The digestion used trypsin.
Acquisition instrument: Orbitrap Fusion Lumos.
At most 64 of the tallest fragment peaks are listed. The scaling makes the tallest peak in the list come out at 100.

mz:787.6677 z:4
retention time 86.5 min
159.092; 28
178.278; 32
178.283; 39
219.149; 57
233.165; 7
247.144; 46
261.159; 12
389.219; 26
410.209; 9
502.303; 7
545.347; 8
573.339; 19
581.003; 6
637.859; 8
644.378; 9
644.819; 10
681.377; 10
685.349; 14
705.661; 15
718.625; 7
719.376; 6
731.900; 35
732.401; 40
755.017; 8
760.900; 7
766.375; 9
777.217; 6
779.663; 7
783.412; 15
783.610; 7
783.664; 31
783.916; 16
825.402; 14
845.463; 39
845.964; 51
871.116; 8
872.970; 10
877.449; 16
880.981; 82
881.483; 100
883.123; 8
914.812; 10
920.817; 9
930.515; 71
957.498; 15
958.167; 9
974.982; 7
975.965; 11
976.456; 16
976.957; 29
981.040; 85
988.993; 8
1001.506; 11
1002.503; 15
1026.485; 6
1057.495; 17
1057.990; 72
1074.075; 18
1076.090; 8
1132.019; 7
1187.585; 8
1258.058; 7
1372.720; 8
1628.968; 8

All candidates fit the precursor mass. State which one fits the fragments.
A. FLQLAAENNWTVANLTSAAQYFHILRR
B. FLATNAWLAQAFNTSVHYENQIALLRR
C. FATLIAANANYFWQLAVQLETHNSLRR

Choice A (FLQLAAENNWTVANLTSAAQYFHILRR). Count the b and y ions that match: 15 for A, 2 for B and 0 for C.

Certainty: confident
Peak identities: 159.09 imm(W) | 233.17 a2 | 261.16 b2 | 389.22 b3 | 502.30 b4 | 545.35 a5 | 573.34 b5 | 637.86 y10^2 | 644.38 b6 | 681.38 y11^2 | 731.90 y12^2 | 732.40 y12^2 isotope | 783.41 precursor-NH3^4 | 783.66 precursor-NH3^4 isotope | 783.92 precursor-NH3^4 2nd isotope | 845.46 y14^2 | 845.96 y14^2 isotope | 880.98 y15^2 | 881.48 y15^2 isotope | 930.52 y16^2 | 981.04 y17^2 | 1001.51 b9 | 1074.08 y18^2 | 1187.59 b10